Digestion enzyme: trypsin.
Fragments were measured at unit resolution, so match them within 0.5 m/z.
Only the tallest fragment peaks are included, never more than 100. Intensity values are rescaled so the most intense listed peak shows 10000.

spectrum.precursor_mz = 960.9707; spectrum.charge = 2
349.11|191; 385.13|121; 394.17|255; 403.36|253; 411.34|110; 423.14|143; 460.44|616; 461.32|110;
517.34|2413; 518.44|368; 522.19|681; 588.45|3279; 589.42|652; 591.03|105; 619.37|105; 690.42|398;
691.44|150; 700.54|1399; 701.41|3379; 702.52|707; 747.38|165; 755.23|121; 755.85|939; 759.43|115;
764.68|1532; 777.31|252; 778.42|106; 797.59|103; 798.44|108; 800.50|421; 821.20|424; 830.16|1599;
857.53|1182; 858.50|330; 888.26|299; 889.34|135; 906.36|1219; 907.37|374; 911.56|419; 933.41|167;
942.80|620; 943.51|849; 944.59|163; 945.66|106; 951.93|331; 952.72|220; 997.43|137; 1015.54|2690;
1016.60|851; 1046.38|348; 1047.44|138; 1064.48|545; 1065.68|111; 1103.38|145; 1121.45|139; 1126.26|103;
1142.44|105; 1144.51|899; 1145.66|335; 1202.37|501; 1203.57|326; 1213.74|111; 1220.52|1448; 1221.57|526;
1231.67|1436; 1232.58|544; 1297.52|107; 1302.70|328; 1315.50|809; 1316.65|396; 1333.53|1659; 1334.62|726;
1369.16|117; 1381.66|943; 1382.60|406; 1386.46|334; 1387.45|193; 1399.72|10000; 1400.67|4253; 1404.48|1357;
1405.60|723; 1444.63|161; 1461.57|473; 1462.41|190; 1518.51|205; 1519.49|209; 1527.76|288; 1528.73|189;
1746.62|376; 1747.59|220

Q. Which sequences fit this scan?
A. VYMQPASEGTGVIAGGPMR
Reliability: confident, 99%
Other candidates: none found

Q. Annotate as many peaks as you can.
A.
394.17: b(3)
403.36: y(3)
460.44: y(4)
461.32: y(4) 13C
517.34: y(5)
518.44: y(5) 13C
522.19: b(4)
588.45: y(6)
589.42: y(6) 13C
690.42: b(6)
691.44: b(6) 13C
700.54: y(15) 2+
701.41: y(7)
702.52: y(7) 13C
755.85: y(16)-H2O 2+ or y(16)-NH3 2+
764.68: y(16) 2+
777.31: b(7)
778.42: b(7) 13C
800.50: y(8)
830.16: y(17) 2+
857.53: y(9)
858.50: y(9) 13C
888.26: b(8)-H2O
906.36: b(8)
907.37: b(8) 13C
911.56: y(18) 2+
951.93: precursor-H2O 2+
1015.54: y(11)
1016.60: y(11) 13C
1046.38: b(10)-H2O
1064.48: b(10)
1144.51: y(12)
1145.66: y(12) 13C
1220.52: b(12)
1221.57: b(12) 13C
1231.67: y(13)
1232.58: y(13) 13C
1302.70: y(14)
1315.50: b(13)-H2O
1333.53: b(13)
1334.62: b(13) 13C
1381.66: y(15)-H2O
1399.72: y(15)
1400.67: y(15) 13C
1404.48: b(14)
1405.60: b(14) 13C
1461.57: b(15)
1462.41: b(15) 13C
1527.76: y(16)
1528.73: y(16) 13C

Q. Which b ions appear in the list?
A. b3, b4, b6, b7, b8, b10, b12, b13, b14 and b15.

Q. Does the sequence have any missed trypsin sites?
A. No, none.

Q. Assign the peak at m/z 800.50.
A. The ion y(8) accounts for m/z 800.50: the last 8 residues (VIAGGPMR), charge 1+.